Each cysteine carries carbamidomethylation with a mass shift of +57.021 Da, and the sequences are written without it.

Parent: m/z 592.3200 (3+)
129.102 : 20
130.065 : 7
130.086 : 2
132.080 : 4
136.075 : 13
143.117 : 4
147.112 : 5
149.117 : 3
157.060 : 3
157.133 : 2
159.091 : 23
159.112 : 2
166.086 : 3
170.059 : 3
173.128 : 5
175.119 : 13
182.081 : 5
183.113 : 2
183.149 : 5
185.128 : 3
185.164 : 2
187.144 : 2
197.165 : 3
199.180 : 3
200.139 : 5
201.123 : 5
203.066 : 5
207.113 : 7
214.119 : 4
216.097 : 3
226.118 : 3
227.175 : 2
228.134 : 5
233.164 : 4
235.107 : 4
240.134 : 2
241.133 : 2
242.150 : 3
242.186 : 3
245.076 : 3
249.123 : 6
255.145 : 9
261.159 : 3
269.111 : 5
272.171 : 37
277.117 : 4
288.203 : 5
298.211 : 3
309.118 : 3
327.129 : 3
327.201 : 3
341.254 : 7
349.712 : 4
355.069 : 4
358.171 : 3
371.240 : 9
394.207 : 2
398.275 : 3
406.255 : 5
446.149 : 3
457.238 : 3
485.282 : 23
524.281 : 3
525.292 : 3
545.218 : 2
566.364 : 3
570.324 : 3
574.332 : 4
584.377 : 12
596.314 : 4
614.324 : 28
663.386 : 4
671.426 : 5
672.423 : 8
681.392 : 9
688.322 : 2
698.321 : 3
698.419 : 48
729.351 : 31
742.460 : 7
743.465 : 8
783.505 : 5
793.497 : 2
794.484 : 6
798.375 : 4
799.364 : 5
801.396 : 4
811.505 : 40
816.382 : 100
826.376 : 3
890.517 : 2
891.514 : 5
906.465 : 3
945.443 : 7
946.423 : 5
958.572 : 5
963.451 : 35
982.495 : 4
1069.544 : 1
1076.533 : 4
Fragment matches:
ion	m/z
y1+ +R	175.119
y2+ +P	272.171
y3+ +V	371.240
y4+ +N	485.282
y5+ +E	614.324
y6+ +D	729.351
y7+ +S	816.382
y8+ +F	963.451
y9+ +L	1076.533
b2+ +KL	242.186
b3+ +V	341.254
b4+ +G	398.275
b6+ +SV	584.377
b7+ +N	698.419
b7++	349.712
b8+ +L	811.505
b8++	406.255
b9+ +F	958.572
y2-NH3+	255.145
y5-H2O+	596.314
y7-H2O+	798.375
y7-NH3+	799.364
y8-H2O+	945.443
y8-NH3+	946.423
b6-H2O+	566.364
b7-NH3+	681.392
b8-H2O+	793.497
a8+	783.505
internal NL-CO	200.139
internal SD	203.066
internal FS-CO	207.113
internal VN	214.119
internal NL	228.134
internal LF-CO	233.164
internal FS	235.107
internal DE	245.076
internal LF	261.159
internal VNL	327.201
internal GSVN	358.171
internal SDEN	446.149
Interpretation: KLVGSVNLFSDENVPR as its M+1 isotope
ID confidence: 90%
Theoretical neutral mass: 1772.9421 Da; From protein: Myb-binding protein 1A (MYBBP1A, Q9BQG0); Residues: 231-246; Species: Homo sapiens; Order not shown by the fragments: K1-L2, S5-V6

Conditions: The sample derives from Homo sapiens. Experimental condition: material: cultured cells; medium: RPMI 1640 with 10% fetal calf serum. Protein cleavage by trypsin. Fragmentation by HCD.